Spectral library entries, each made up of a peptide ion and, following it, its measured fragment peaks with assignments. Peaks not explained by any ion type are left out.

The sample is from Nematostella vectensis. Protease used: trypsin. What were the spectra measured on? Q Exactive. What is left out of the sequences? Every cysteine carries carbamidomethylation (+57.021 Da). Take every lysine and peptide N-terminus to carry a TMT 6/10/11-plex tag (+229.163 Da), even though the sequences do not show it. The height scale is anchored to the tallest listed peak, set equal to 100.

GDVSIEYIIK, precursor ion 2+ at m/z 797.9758
102.055;9 Imm-E / 136.075;28 Imm-Y / 230.169;100 whole tag / 287.191;9 b1 /
376.274;76 y1 / 402.217;57 b2 / 489.359;31 y2 / 501.285;19 b3 /
588.317;25 b4 / 602.443;14 y3 / 673.409;9 a5 / 701.400;16 b5 /
765.506;16 y4 / 830.442;37 b6 / 894.549;8 y5 / 993.505;28 b7 /
1106.591;14 b8
ID confidence: 99%

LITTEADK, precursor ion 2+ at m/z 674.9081
230.169;100 whole tag / 315.258;30 a1 / 343.253;70 b1 / 376.274;72 y1 /
428.342;8 a2 / 456.337;36 b2 / 491.301;11 y2 / 557.384;16 b3 /
562.337;21 y3 / 640.421;3 b4-18 / 658.431;7 b4 / 665.900;11 precursor-18^2 /
691.379;10 y4 / 759.477;4 a5 / 769.462;2 b5-18 / 787.473;17 b5 /
792.427;17 y5 / 858.510;9 b6 / 893.473;39 y6 / 973.536;32 b7 /
1006.558;31 y7
ID confidence: 99%

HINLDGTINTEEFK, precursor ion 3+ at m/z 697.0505
102.055;8 Imm-E / 110.071;21 Imm-H / 120.081;17 Imm-F / 188.102;7 NT-28 internal /
198.087;10 NT-18 internal / 203.102;8 TE-28 internal / 216.097;18 NT internal / 228.134;14 IN internal /
230.169;65 whole tag / 231.097;9 TE internal / 367.228;44 b1 / 376.275;81 y1 /
480.312;32 b2 / 523.343;81 y2 / 594.354;100 b3 / 634.374;12 y3-18 /
652.385;61 y3 / 707.438;40 b4 / 763.418;9 y4-18 / 781.426;36 y4 /
805.438;10 b5-17 / 822.464;77 b5 / 879.486;47 b6 / 882.475;24 y5 /
952.539;19 a7 / 962.523;90 b7-18 / 978.503;9 y6-18 / 980.535;28 b7 /
996.517;27 y6 / 1093.616;9 b8
ID confidence: 99%

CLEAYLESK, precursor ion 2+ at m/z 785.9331
136.075;7 Imm-Y / 230.169;100 whole tag / 376.274;68 y1 / 390.199;12 b1 /
463.306;10 y2 / 592.349;5 y3 / 632.324;9 b3 / 703.363;7 b4 /
866.426;5 b5
ID confidence: 99%

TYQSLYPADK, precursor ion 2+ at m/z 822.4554
136.075;7 Imm-Y / 230.169;84 whole tag / 303.221;12 a1 / 331.216;31 b1 /
376.274;88 y1 / 466.284;8 a2 / 476.269;4 b2-18 / 491.301;13 y2 /
494.279;21 b2 / 562.337;5 y3 / 594.342;8 a3 / 622.337;30 b3 /
659.390;100 y4 / 681.374;9 a4 / 691.358;6 b4-18 / 709.369;42 b4 /
935.535;10 y6 / 957.520;16 a6 / 985.516;50 b6 / 1022.567;15 y7 /
1133.598;4 y8-17 / 1150.626;6 y8 / 1268.632;14 b9 / 1313.690;8 y9
ID confidence: 99%